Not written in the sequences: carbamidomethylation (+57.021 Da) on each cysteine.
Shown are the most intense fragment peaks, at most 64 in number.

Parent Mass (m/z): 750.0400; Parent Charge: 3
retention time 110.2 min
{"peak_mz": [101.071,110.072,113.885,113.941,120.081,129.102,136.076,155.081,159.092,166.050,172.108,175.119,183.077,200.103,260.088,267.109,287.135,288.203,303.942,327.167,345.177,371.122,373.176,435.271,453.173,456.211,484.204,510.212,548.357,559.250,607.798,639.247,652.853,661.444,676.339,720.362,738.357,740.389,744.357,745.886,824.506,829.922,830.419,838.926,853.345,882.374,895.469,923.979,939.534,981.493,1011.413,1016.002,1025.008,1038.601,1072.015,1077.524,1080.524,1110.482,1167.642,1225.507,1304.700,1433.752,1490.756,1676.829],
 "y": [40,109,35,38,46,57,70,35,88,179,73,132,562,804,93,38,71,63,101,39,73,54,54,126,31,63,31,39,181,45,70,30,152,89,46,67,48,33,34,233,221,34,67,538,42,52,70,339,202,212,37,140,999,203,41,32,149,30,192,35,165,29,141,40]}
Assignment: AQSDGIWGEHEVDYILFLR
P(correct): 99%
Other possibilities: none found
Source protein: Isopentenyl-diphosphate Delta-isomerase 1 (Idi1, P58044); Position in protein: 138-156; Residues whose order the peaks leave open: A1-Q2
Peak identities: 175.119 (y1), 288.203 (y2), 435.271 (y3), 548.357 (y4), 661.444 (y5), 824.506 (y6), 939.534 (y7), 1038.601 (y8), 1167.642 (y9), 1304.700 (y10), 652.853 (y10++), 1433.752 (y11), 1490.756 (y12), 745.886 (y12++), 838.926 (y13++), 895.469 (y14++), 923.979 (y15++), 981.493 (y16++), 1025.008 (y17++), 200.103 (b2), 287.135 (b3), 829.922 (y13-H2O++), 830.419 (y13-NH3++), 1016.002 (y17-H2O++), 1080.524 (y18-NH3++), 183.077 (b2-NH3), 172.108 (a2), 260.088 (int. SDG), 267.109 (int. EH), 453.173 (int. GEHE), 510.212 (int. WGEH), 101.071 (immonium Q), 110.072 (immonium H), 120.081 (immonium F), 136.076 (immonium Y), 159.092 (immonium W)

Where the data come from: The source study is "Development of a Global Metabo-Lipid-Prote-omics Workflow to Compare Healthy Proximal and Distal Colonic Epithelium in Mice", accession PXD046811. Taxonomy: Mus musculus. The sample: genotype: wild type; health: healthy. The protease used was trypsin. Acquisition: HCD on Q Exactive HF-X.